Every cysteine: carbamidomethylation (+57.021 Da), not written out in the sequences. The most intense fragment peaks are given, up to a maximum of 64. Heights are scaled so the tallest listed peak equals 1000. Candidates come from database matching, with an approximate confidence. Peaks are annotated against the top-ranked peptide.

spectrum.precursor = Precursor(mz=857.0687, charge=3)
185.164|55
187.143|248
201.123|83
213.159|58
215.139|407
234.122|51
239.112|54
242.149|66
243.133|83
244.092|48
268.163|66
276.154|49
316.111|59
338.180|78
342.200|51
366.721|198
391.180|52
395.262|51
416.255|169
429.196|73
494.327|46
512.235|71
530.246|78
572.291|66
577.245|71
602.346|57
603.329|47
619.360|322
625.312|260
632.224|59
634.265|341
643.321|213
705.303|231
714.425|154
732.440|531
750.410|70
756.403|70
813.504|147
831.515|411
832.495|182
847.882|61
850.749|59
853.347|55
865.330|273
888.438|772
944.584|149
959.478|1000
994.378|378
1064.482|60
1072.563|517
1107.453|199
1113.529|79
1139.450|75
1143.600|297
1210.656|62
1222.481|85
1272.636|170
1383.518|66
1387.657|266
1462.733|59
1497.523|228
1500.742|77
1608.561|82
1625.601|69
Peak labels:
- y_2 +EK, 276.154
- y_3 +D, 391.180
- y_5 +AD, 577.245
- y_6 +G, 634.265
- y_7 +A, 705.303
- y_8 +C, 865.330
- y_9 +E, 994.378
- y_10 +I, 1107.453
- y_11 +D, 1222.481
- y_13 +DC, 1497.523
- y_14 +Q, 1625.601
- b_2 +HT, 239.112
- b_3 +V, 338.180
- b_6 +PAL, 619.360
- b_7 +L, 732.440
- b_7^2, 366.721
- b_8 +V, 831.515
- b_8^2, 416.255
- b_9 +L, 944.584
- b_13, 1462.733
- y_14-NH3, 1608.561
- b_7-H2O, 714.425
- b_8-H2O, 813.504
- int. LV-CO, 185.164
- int. TV, 201.123
- int. LV, 213.159
- int. LQ, 242.149
- int. IE, 243.133
- int. QD, 244.092
- int. VPA, 268.163
- int. PALL, 395.262
Best hit: HTVPALLVLQDCDIECAGADDEK
Est. probability: 99%
Alternatives: n/a
Modifications: only the fixed ones | Chemical formula: C107H173N29O40S2 | Theoretical neutral mass: 2568.1836 Da | Mass error: +0.3 ppm | Matched intensity: 46% | Cleavages seen: 16 of 22 | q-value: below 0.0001 | Protein match: Ubiquitin-like domain-containing protein (A0A7M7T9E3) | Order not fixed by the main ion series: H1-T2, P4-L6, D11-C12, A19-D20, E22-K23
Likely interfering peptide: TLIDEAIAGNDQDLVK, 2+, precursor 857.95. Ions: b_2 215.139, b_5 572.291, y_5 602.346, b_6 643.321, y_8 888.438, y_9 959.478, y_10 1072.563, b_11 1113.529, y_11 1143.600, y_12 1272.636, y_13 1387.657, y_14 1500.742

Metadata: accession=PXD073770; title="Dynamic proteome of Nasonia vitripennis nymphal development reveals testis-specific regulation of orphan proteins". Source organism: Nasonia vitripennis. The protease here was trypsin. Instrument | Q Exactive HF.